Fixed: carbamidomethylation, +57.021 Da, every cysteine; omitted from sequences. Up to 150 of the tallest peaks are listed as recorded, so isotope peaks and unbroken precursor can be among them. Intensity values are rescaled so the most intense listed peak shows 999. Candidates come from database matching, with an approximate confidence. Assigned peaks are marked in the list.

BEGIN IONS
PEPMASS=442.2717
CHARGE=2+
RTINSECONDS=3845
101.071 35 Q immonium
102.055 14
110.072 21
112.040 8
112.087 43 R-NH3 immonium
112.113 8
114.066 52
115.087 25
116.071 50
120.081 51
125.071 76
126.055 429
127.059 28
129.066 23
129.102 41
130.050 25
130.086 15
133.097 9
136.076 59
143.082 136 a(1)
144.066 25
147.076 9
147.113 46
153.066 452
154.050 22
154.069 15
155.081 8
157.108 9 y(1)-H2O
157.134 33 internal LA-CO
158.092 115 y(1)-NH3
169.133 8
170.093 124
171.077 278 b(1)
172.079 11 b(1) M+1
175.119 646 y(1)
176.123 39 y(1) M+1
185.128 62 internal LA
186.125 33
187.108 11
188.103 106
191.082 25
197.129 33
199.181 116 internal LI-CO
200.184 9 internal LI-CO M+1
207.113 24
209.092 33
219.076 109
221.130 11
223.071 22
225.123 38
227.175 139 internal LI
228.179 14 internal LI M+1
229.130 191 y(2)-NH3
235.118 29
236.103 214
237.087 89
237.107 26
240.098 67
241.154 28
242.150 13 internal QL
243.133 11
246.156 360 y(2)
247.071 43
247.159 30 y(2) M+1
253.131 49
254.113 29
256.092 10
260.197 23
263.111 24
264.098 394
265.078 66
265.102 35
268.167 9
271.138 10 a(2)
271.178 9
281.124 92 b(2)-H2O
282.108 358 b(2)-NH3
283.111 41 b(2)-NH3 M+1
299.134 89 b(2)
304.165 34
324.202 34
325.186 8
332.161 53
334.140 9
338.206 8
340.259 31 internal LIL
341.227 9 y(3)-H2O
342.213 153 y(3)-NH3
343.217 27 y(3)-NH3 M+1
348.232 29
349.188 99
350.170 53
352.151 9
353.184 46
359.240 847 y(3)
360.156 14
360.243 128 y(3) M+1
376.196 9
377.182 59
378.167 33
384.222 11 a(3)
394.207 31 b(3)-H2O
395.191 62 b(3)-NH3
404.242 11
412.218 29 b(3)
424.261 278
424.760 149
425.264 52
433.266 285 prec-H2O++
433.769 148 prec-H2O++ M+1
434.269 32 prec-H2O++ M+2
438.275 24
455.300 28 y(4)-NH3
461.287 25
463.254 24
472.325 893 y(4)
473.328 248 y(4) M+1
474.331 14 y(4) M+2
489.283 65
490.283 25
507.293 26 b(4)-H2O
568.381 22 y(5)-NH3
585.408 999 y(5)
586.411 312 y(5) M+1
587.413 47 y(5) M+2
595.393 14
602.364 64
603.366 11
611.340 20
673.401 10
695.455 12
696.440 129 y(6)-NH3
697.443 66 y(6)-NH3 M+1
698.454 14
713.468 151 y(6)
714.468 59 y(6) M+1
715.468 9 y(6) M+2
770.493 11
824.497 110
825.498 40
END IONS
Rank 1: [+42.0106]-QQLILAR
Estimated confidence: 85%
Molecular formula: C39H70N12O11
Protein's organism: Homo sapiens

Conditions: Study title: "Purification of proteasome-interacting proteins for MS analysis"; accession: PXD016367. The sample was taken from Homo sapiens. Sample details: strain: HCT116; material: cells; genotype: PSMD6-EGFP-3xFLAG knock-in (homozygous); treatment: formaldehyde cross-linking 0.2%; extract: anti-FLAG pull-down, FLAG peptide elution. Proteins were subjected to digestion with trypsin. The fragmentation method was HCD, and the measurements were made on Q Exactive.